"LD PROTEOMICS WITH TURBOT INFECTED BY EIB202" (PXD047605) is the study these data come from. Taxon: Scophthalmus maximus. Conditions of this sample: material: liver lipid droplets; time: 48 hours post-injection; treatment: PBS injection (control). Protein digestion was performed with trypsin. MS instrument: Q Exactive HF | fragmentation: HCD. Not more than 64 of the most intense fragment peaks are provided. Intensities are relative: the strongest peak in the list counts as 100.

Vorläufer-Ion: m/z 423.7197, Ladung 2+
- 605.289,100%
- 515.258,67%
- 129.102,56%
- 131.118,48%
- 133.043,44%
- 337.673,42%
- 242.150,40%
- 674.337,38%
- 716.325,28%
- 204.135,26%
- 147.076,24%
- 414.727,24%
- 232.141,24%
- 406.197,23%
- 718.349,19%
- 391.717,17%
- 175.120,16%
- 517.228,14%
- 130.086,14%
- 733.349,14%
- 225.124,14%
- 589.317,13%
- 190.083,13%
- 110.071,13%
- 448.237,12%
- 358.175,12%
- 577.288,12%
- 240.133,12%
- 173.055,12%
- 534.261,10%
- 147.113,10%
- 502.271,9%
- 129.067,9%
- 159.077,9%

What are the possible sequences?
LQAQSDGK
Reliability: 99%
Alternative assignments: none

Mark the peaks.
605.289 y6; 129.102 y1-18; 242.150 b2; 716.325 y7-17; 204.135 y2; 406.197 y4; 517.228 y5-17; 130.086 y1-17; 733.349 y7; 225.124 b2-17; 358.175 y7-18^2; 147.113 y1

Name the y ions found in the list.
y1, y2, y4, y6 and y7.